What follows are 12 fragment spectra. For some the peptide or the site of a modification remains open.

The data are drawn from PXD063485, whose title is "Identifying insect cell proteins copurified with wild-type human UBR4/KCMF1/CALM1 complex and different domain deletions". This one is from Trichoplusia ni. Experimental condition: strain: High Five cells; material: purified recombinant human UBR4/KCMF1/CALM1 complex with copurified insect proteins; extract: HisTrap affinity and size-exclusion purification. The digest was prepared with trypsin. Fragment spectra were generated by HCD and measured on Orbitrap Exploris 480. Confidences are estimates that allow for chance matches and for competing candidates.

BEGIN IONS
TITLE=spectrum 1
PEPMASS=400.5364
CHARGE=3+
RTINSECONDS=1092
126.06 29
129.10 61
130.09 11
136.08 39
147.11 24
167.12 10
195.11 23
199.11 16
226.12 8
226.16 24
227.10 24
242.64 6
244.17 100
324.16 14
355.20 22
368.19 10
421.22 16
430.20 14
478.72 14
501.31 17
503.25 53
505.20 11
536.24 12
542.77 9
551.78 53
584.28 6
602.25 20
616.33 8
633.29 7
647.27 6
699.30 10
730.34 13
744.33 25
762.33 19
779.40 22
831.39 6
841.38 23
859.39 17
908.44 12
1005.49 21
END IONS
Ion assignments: y1 +K 147.11, y2 +P 244.17, y4 +KE 501.31, y5 +D 616.33, y6 +Y 779.40, y7 +E 908.44, y8 +P 1005.49, y8^2 503.25, y9^2 +P 551.78, y9^3 368.19, b2 +PP 195.11, b5 +PEY 584.28, b6 +D 699.30, b8^2 +KE 478.72, y1-H2O 129.10, y1-NH3 130.09, y2-H2O 226.16, y3-H2O 355.20, y4-NH3^2 242.64, y9-H2O^2 542.77, a2 167.12, internal PE-CO 199.11, internal PE 227.10, internal PPE 324.16, internal PEYD 505.20, internal EYDK 536.24, internal PPEYD 602.25, internal PEYDK 633.29, internal PPEYDK 730.34, internal PEYDKE 762.33, imm Y 136.08
Interpretation: PPPEYDKEPK - 99%

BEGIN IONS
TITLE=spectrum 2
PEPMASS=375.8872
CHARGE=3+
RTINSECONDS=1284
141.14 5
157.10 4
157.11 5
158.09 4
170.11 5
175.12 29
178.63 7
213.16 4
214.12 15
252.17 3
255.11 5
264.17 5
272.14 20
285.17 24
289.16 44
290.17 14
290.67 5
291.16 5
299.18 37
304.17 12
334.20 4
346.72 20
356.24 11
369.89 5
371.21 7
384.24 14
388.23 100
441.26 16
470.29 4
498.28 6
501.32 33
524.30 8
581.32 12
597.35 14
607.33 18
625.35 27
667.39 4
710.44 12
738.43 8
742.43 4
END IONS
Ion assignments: y1 +R 175.12, y2 +N 289.16, y3 +V 388.23, y4 +L 501.32, y7 +GT(-h2o)T 742.43, b2 +RQ 285.17, b3 +V 384.24, b4 +G 441.26, b5 +T(-h2o) 524.30, b6 +T 625.35, b7 +L 738.43, y1-H2O 157.11, y1-NH3 158.09, y2-NH3 272.14, y3-NH3 371.21, y6-H2O 667.39, y6-H2O^2 334.20, b6-H2O 607.33, b6-H2O^2 304.17, a3 356.24, a6 597.35, a7 710.44, precursor-H2O^3 369.89, internal VG 157.10, internal LV 213.16, internal VN 214.12
Interpretation: RQVGT(-h2o)TLVNR - 55% or RQVGTT(-h2o)LVNR - 35%

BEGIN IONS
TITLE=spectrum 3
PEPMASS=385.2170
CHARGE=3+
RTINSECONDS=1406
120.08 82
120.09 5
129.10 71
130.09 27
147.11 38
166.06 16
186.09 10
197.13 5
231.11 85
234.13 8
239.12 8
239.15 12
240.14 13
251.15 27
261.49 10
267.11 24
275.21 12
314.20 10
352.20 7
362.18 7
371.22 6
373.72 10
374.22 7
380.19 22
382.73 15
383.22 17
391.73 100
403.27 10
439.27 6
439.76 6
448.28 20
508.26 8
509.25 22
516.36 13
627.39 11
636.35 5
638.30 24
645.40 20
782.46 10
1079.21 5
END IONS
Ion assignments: y1 +K 147.11, y2 +K 275.21, y3 +Q 403.27, y4 +I 516.36, y5 +E 645.40, y6 +H 782.46, y6^2 391.73, y6^3 261.49, y7^2 +I 448.28, b4 509.25, b5 +E 638.30, y1-H2O 129.10, y1-NH3 130.09, y5-H2O 627.39, y5-H2O^2 314.20, y6-H2O^2 382.73, y6-NH3^2 383.22, y7-H2O^2 439.27, y7-NH3^2 439.76, a2 231.11, internal HE-CO 239.12, internal IH 251.15, internal HE 267.11, internal IHE-H2O 362.18, internal IHE 380.19, internal HEIQ 508.26, imm F 120.08
Interpretation: (pyro)-EFIHEIQKK - 70%

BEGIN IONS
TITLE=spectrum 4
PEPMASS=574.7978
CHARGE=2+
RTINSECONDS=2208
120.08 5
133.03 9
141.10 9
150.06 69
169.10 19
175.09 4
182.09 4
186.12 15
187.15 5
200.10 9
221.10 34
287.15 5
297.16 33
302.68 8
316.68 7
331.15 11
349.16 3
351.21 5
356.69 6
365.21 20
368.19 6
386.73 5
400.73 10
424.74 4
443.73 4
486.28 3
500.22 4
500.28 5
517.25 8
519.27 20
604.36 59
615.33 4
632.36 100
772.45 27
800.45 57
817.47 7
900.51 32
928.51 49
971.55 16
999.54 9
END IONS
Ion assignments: y1 +M 150.06, y2 +A 221.10, y3 +Q 349.16, y5 +PA 517.25, b4 519.27, b5 +L 632.36, b5^2 316.68, b6^2 +P 365.21, b7 +A 800.45, b7^2 400.73, b8 +Q 928.51, b9 +A 999.54, b9^2 500.28, y3-H2O 331.15, y5-NH3 500.22, b2-NH3 287.15, b5-NH3 615.33, b6-NH3^2 356.69, a5 604.36, a7 772.45, a8 900.51, a9 971.55, internal PA-CO 141.10, internal PA 169.10, internal AQ 200.10, internal PAQ 297.16, internal PAQA 368.19, imm F 120.08
Interpretation: FRTNLPAQAM - 99%

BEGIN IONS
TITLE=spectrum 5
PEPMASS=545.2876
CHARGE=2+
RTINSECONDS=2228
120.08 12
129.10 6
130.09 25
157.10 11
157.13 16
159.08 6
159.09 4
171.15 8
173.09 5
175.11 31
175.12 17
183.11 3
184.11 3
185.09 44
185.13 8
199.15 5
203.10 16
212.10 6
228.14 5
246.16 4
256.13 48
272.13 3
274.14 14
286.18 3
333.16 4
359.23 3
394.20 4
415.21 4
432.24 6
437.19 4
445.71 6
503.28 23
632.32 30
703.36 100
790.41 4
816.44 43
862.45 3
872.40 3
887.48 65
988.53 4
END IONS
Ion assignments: y1 +R 175.12, y2 +A 246.16, y3 +W 432.24, y4 +A 503.28, y5 +E 632.32, y6 +A 703.36, y7 +I 816.44, y8 +A 887.48, y9 +T 988.53, b2 +TT 203.10, b3 +A 274.14, y3-NH3 415.21, b2-H2O 185.09, b3-H2O 256.13, a2 175.11, internal AI-CO 157.13, internal TA 173.09, internal AI 185.13, internal AEA 272.13, internal TAI 286.18, imm W 159.09
Interpretation: TTAIAEAWAR - 99%

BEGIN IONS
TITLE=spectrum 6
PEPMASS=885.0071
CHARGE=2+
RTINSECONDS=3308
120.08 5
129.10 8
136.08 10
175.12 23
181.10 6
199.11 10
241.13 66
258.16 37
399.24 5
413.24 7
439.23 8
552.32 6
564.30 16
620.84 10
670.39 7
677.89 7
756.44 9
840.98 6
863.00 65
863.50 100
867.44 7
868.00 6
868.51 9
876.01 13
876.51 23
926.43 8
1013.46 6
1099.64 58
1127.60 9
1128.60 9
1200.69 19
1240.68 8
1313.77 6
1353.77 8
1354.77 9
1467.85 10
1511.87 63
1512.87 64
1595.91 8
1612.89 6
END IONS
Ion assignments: y1 +R 175.12, y11 1099.64, y12 +T 1200.69, y13 +L 1313.77, y15 +PT 1511.87, y15^2 756.44, b2 +TR 258.16, b6 670.39, b11 1127.60, b11^2 564.30, b12 +I 1240.68, b12^2 620.84, b13 +L 1353.77, y4-NH3 399.24, b2-NH3 241.13, b4-NH3 439.23, b5-NH3 552.32, precursor-H2O^2 876.01, internal PT-H2O 181.10, internal PT 199.11, internal PTLT 413.24, precursor-H2O^2 isotope 876.51, b11 isotope 1128.60, b13 isotope 1354.77, y15 isotope 1512.87
Interpretation: TRPTLTPGTVCILLAGR - 99%

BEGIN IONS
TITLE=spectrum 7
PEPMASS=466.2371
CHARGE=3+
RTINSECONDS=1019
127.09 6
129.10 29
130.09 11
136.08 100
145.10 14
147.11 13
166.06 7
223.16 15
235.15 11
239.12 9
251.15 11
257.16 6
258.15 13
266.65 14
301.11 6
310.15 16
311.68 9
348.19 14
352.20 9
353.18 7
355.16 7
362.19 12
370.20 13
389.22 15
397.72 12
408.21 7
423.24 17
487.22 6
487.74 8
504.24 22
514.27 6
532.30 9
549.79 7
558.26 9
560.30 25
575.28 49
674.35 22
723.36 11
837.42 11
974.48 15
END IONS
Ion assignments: y1 +K 147.11, y3 +NQ 389.22, y4 +N(deam) 504.24, y5 +A 575.28, y6 +V 674.35, y7 +Y 837.42, y8 +H 974.48, y8^2 487.74, b3 +ATH 310.15, b4 +I 423.24, b5 +H 560.30, b6 +Y 723.36, b6^2 362.19, y1-H2O 129.10, y1-NH3 130.09, y2-H2O 257.16, y2-NH3 258.15, y4-NH3 487.22, y5-NH3 558.26, b6-H2O^2 353.18, a2 145.10, a5 532.30, internal HI-CO 223.16, internal TH 239.12, internal HI 251.15, internal AN(deam)N 301.11, internal THI 352.20, imm Y 136.08
Interpretation: ATHIHYVAN(deam)NQK - 75% or ATHIHYVANN(deam)QK - 20%

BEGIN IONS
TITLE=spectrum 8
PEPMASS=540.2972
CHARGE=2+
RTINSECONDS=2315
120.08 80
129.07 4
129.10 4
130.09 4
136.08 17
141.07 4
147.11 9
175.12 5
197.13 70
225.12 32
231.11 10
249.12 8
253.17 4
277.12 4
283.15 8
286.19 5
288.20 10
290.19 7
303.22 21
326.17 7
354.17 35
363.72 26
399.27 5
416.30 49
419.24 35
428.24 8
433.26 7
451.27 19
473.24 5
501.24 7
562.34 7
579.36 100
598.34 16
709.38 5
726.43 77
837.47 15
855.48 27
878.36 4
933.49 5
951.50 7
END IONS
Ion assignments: no ion series assigned
Interpretation: no peptide assigned

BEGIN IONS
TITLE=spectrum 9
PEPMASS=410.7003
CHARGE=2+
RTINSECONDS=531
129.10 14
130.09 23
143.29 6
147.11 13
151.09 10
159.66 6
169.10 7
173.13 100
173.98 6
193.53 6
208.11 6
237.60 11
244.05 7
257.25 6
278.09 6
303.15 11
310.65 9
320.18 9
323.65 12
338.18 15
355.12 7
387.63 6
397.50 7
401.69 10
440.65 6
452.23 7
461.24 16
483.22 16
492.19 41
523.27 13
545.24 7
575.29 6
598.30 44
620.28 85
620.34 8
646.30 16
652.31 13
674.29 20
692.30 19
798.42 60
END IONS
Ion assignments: y1 +K 147.11, y4 +NAE(na) 483.22, y5 +H 620.28, y5^2 310.65, b3 +SIH 338.18, b4 +N 452.23, b5 +A 523.27, b6 +E(na) 674.29, y1-H2O 129.10, y1-NH3 130.09, b3-H2O 320.18, a2 173.13, a6 646.30
Interpretation: SIHNAEK and a sodium ion in place of a proton (+21.982 Da), position not fixed by the fragments - 90%

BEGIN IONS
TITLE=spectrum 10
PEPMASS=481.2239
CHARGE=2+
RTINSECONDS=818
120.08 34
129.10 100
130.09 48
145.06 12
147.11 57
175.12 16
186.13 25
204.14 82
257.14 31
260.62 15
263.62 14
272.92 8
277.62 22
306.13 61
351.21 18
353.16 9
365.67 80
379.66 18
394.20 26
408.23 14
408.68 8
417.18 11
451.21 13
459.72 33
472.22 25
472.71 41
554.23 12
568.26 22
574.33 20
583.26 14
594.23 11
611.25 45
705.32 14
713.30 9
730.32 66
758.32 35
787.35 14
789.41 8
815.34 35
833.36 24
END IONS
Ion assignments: y1 +K 147.11, y2 +G 204.14, y3 +F 351.21, y4 +G 408.23, y5 +C(cam) 568.26, y6 +H 705.32, y6^2 353.16, b2 +(carb)-GR 257.14, b3 +H 394.20, b4 +C(cam) 554.23, b4^2 277.62, b5 +G 611.25, b5^2 306.13, b6 +F 758.32, b6^2 379.66, b7 +G 815.34, y1-H2O 129.10, y1-NH3 130.09, y2-H2O 186.13, b5-NH3 594.23, a5 583.26, a6 730.32, a7 787.35, precursor-H2O^2 472.22, precursor-NH3^2 472.71, imm F 120.08
Interpretation: (carb)-GRHC(cam)GFGK - 90%

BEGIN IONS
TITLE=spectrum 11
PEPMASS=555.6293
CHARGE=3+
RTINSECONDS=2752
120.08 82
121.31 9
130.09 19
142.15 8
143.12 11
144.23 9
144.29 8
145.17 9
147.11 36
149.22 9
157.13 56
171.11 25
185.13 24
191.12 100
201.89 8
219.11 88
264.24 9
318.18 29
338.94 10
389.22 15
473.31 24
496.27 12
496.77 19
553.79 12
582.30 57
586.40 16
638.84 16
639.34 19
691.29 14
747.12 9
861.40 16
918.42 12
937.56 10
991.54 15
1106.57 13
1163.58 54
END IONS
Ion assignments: y1 +K 147.11, y5 473.31, y6 +I 586.40, y10 991.54, y10^2 496.27, y11 +D 1106.57, y11^2 553.79, y12 +G 1163.58, y12^2 582.30, y13^2 +I 638.84, b2 +AF 219.11, b3 +V 318.18, b4 +A 389.22, y1-NH3 130.09, a2 191.12, internal VA-CO 143.12, internal AI-CO 157.13, internal VA 171.11, internal AI 185.13, imm F 120.08, y13^2 isotope 639.34
Interpretation: AFVAIGDN(-nh3)NGHIGLGVK - 35% or AFVAIGDNN(-nh3)GHIGLGVK - 35%

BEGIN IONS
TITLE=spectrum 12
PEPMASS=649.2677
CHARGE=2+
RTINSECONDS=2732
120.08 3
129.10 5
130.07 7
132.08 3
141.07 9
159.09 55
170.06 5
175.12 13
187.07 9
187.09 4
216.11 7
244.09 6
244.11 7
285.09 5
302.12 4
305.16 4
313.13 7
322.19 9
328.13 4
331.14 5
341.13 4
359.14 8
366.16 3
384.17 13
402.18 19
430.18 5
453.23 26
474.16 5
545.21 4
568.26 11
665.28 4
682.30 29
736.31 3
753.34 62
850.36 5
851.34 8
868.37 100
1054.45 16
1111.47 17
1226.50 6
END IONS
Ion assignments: y1 +R 175.12, y2 +F 322.19, y3 +M 453.23, y4 +D 568.26, y5 +N 682.30, y6 +A 753.34, y7 +D 868.37, y8 +W 1054.45, y9 +G 1111.47, y10 +N(deam) 1226.50, b2 +AN(deam) 187.07, b3 +G 244.09, b4 +W 430.18, b5 +D 545.21, y2-NH3 305.16, y5-NH3 665.28, y6-NH3 736.31, y7-H2O 850.36, y7-NH3 851.34, a4 402.18, internal GW-CO 216.11, internal GW 244.11, internal WD 302.12, internal N(deam)GW 359.14, internal N(deam)GWD 474.16, imm F 120.08, imm W 159.09
Interpretation: AN(deam)GWDANDMFR - 99%